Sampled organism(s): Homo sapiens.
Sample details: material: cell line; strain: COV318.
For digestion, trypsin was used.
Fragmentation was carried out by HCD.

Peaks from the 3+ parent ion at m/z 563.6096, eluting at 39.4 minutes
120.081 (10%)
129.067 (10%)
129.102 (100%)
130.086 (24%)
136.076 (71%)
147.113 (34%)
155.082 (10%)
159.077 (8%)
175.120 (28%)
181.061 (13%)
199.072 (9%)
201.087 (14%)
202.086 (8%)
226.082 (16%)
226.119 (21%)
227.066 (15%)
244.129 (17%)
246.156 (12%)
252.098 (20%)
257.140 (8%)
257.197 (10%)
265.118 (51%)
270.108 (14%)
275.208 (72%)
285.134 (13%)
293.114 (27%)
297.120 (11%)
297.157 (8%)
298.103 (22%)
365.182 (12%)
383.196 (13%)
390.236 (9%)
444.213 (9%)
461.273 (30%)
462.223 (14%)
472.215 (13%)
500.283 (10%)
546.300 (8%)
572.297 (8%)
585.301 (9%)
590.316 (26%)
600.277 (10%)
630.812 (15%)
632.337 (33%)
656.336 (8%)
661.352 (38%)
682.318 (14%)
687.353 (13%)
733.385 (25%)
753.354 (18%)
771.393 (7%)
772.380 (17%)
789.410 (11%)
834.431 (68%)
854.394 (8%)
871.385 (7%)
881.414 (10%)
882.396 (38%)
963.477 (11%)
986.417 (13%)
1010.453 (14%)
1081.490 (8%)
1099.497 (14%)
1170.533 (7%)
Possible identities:
  EN(+0.98)ALDRAEQAEADKK, 50%
  EN(+0.98)AIDRAEQAEADKK, 50%
These differ only by I and L, which have the same mass.
Annotation (top candidate): 129.102 (y1-H2O) | 275.208 (y2) | 882.396 (b8-H2O) | 661.352 (y6) | 147.113 (y1) | 461.273 (y4) | 590.316 (y5) | 130.086 (y1-NH3) | 298.103 (b3-H2O) | 753.354 (b7-H2O) | 772.380 (y7-NH3) | 227.066 (b2-H2O) | 630.812 (y11++) | 1010.453 (b9-H2O) | 1099.497 (b10) | 682.318 (b6-H2O) | 472.215 (internal DRAE) | 687.353 (y12++) | 789.410 (y7) | 257.197 (y2-H2O) | 390.236 (y3) | 1081.490 (b10-H2O) | 771.393 (y7-H2O)